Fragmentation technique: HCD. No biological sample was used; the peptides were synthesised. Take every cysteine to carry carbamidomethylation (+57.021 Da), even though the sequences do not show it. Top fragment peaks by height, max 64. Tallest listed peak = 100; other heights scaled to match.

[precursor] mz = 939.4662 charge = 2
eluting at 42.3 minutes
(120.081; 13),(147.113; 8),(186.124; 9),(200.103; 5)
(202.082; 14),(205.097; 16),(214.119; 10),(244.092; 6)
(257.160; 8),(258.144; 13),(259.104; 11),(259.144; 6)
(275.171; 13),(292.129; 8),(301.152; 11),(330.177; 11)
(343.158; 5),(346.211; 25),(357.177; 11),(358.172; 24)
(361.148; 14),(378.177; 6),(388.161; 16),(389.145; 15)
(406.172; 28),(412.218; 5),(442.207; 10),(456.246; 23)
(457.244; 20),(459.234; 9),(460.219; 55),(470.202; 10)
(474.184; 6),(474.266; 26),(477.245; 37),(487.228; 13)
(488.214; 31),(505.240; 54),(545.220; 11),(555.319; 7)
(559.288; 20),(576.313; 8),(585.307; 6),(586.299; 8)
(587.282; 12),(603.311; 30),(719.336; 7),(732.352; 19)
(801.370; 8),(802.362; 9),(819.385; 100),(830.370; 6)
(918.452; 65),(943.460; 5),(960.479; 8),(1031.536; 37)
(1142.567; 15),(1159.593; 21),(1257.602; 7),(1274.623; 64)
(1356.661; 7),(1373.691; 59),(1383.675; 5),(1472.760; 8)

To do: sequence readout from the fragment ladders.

The 2+ precursor at m/z 939.4662 corresponds to a neutral mass of 1876.918 Da.

y series, C-terminal end first, starting from the mass of water plus a proton (19.018):
y1 147.113: +128.095 = K
y2 275.171: +128.058 = Q
y3 346.211: +71.040 = A
y4 474.266: +128.055 = Q
y5 603.311: +129.045 = E
y6 732.352: +129.041 = E
y7 819.385: +87.033 = S
y8 918.452: +99.067 = V
y9 1031.536: +113.084 = L/I
y10 1159.593: +128.057 = Q
y11 1274.623: +115.030 = D
y12 1373.691: +99.068 = V
y13 1472.760: +99.069 = V
The gap from the last y ion to the whole peptide (MH+) is 405.17, which corresponds to residues left unassigned

Reading the b ions from the N-terminus, with a proton (1.007) as the start:
b2 205.097: +204.090 = a gap that may be F + G (this step gives no order)
b3 292.129: +87.032 = S
b4 406.172: +114.043 = N
b5 505.240: +99.068 = V
b7 719.336: +214.096 = a gap that may be D + V (this step gives no order)
b9 960.479: +241.143 = a gap that may be L/I + Q (this step gives no order)

So far the sequence reads {204.090}SNVVDQLVSEEQAQK, with masses in place of the unread parts. L is written for L/I.

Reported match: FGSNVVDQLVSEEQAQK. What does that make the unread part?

FG accounts for the 204.090 gap (calc. 204.090).
The peptide's calculated mass is 1876.917 Da.

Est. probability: 0.99
Annotation:
120.081 immonium F
147.113 y1
186.124 int. NV-CO
200.103 int. QA
202.082 int. SN
205.097 b2
214.119 int. NV
244.092 int. DQ
257.160 y2-H2O
258.144 y2-NH3
259.104 int. GSN
275.171 y2
292.129 b3
301.152 int. SNV
346.211 y3
357.177 int. DQL
358.172 int. GSNV
378.177 a4
388.161 b4-H2O
389.145 b4-NH3
406.172 b4
456.246 int. VDQL
457.244 y4-NH3
474.184 int. SEEQ
474.266 y4
477.245 a5
487.228 b5-H2O
488.214 b5-NH3
505.240 b5
586.299 b6-H2O
587.282 b6-NH3
603.311 y5
719.336 b7
732.352 y6
801.370 y7-H2O
802.362 y7-NH3
819.385 y7
830.370 b8-NH3
918.452 y8
943.460 b9-NH3
960.479 b9
1031.536 y9
1142.567 y10-NH3
1159.593 y10
1257.602 b12-H2O
1274.623 y11
1356.661 y12-NH3
1373.691 y12
1472.760 y13